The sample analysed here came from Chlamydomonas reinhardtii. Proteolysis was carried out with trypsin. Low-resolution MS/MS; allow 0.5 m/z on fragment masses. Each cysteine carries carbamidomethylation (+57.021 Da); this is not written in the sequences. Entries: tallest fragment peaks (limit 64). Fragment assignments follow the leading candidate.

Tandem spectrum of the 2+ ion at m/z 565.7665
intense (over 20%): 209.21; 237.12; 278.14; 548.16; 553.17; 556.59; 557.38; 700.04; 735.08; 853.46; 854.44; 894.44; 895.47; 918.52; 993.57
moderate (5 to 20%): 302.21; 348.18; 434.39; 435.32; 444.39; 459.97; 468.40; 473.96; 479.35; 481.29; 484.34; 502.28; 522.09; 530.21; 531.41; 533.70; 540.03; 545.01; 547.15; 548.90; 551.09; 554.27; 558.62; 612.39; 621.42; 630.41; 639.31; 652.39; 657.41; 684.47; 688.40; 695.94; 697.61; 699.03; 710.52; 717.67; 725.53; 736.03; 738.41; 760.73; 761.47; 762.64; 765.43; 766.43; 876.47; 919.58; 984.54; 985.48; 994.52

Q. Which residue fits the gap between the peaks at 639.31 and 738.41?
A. The spacing comes out at 99.10. That corresponds to valine (V), residue mass 99.07.

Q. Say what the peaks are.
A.
* 278.14 = y2+
* 652.39 = y5+
* 765.43 = y6+
* 894.44 = y7+
* 993.57 = y8+
* 237.12 = b2+
* 479.35 = b4+
* 639.31 = b5+
* 738.41 = b6+
* 853.46 = b7+
* 984.54 = b8+
* 876.47 = y7-H2O+
* 348.18 = b3-H2O+
* 621.42 = b5-H2O+
* 209.21 = a2+
* 556.59 = precursor-H2O++
* 766.43 = y6+ isotope
* 854.44 = b7+ isotope
* 895.47 = y7+ isotope
* 985.48 = b8+ isotope
* 994.52 = y8+ isotope

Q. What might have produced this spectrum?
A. {"HVELCVDMK": 0.99}

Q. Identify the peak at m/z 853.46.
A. Identity of m/z 853.46: b7+ - the first 7 residues (HVELCVD), charge 1+.

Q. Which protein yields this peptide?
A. Eukaryotic translation initiation factor 3 subunit A (CHLRE_13g564250v5, A0A2K3CZ51), residues 61 to 69.

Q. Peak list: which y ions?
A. y2, y5, y6, y7 and y8.